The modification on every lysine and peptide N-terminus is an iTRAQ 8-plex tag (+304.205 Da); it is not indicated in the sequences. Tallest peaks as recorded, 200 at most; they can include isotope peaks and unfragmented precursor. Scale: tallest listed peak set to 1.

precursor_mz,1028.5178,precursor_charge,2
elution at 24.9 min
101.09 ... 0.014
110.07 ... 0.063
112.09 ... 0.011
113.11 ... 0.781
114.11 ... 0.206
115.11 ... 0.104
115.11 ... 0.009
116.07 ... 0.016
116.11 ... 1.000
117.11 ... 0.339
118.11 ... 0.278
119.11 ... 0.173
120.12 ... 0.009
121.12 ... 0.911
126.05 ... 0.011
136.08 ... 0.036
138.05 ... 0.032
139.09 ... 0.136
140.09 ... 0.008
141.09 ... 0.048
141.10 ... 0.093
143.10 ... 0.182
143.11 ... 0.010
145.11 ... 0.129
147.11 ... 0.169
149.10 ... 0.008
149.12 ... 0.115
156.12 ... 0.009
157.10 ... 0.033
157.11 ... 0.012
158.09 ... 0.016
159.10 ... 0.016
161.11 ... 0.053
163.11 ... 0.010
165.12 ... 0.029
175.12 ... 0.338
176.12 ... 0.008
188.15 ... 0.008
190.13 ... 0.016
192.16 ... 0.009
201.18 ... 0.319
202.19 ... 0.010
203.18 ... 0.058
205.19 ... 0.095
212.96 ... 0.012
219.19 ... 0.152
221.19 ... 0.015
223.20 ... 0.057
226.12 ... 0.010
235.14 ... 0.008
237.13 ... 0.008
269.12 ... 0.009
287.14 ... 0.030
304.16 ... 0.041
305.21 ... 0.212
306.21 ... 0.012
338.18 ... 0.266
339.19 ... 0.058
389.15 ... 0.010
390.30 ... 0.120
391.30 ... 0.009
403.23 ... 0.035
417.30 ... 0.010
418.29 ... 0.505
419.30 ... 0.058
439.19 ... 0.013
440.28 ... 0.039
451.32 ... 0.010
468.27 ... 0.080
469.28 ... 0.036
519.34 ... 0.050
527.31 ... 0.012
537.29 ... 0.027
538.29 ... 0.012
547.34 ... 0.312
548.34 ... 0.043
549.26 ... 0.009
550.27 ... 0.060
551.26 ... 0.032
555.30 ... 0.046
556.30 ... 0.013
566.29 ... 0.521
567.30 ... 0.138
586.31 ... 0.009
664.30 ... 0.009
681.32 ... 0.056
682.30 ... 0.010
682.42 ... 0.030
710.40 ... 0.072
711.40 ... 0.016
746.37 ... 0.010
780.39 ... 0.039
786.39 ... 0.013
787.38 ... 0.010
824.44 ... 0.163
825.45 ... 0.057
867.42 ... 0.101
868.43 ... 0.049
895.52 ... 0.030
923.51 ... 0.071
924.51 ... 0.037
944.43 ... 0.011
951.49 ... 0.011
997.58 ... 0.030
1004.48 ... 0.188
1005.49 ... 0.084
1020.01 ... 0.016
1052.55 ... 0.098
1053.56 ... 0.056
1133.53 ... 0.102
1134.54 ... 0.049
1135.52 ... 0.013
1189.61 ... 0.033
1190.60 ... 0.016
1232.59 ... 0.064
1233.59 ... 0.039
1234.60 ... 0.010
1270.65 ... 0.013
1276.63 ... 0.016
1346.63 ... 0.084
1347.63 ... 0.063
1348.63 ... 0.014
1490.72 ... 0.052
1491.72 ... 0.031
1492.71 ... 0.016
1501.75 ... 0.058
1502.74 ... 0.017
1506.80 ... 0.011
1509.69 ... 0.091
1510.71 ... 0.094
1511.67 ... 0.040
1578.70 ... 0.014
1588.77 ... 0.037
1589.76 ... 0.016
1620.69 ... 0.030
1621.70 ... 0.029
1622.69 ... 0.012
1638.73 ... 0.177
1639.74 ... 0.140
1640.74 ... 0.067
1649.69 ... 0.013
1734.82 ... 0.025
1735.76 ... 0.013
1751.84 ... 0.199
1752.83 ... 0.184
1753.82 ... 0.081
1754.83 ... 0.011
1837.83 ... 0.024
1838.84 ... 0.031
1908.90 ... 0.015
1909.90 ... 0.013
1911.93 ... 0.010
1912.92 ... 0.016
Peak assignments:
110.07	immonium H
112.09	immonium R-17
113.11	reporter
114.11	reporter
115.11	reporter
115.11	reporter
116.11	reporter
117.11	reporter
118.11	reporter
119.11	reporter
120.12	reporter
121.12	reporter
136.08	immonium Y
157.11	y1-18
158.09	y1-17
175.12	y1
176.12	y1 isotope
287.14	y2-17
304.16	y2
305.21	tag ion
306.21	tag ion isotope
390.30	a1
391.30	a1 isotope
403.23	y3
418.29	b1
419.30	b1 isotope
439.19	int(HSVD)
519.34	a2
547.34	b2
548.34	b2 isotope
549.26	y4-17
566.29	y4
567.30	y4 isotope
586.31	b7-18^2
664.30	y5-17
681.32	y5
710.40	b3
711.40	b3 isotope
780.39	y6
824.44	b4
825.45	b4 isotope
867.42	y7
868.43	y7 isotope
895.52	a5
923.51	b5
924.51	b5 isotope
1004.48	y8
1005.49	y8 isotope
1020.01	precursor-17^2
1052.55	b6
1053.56	b6 isotope
1133.53	y9
1134.54	y9 isotope
1189.61	b7
1190.60	b7 isotope
1232.59	y10
1233.59	y10 isotope
1276.63	b8
1346.63	y11
1347.63	y11 isotope
1348.63	y11 2nd isotope
1490.72	b10
1491.72	b10 isotope
1492.71	b10 2nd isotope
1509.69	y12
1638.73	y13
1639.74	y13 isotope
1640.74	y13 2nd isotope
Top hit: IEYNVEHSVDYVER - 0.99
PTMs: only the fixed ones; Molecular formula: C84[13C]7H138N23[15N]O30; Theoretical neutral mass: 2055.0216 Da; Matched intensity: 70%; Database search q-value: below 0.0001; Neutral mass: 2055.021 Da; Order not shown by the fragments: none

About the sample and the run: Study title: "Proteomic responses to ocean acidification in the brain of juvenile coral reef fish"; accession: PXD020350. Species of origin: Acanthochromis polyacanthus. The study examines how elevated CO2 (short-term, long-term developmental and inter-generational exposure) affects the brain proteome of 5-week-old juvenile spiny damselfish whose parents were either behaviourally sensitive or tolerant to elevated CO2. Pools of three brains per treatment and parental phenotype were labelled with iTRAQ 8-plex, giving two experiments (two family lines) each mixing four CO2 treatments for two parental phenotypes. Sample details: material: whole brain; time: juvenile, 5 weeks old; extract: protein, tryptic peptides, SCX fractionated; mixed channels: control and elevated CO2 (short-term, long-term, inter-generational) for sensitive and tolerant parental phenotypes. Enzymatic digestion was performed using trypsin. These spectra were measured on Q Exactive HF.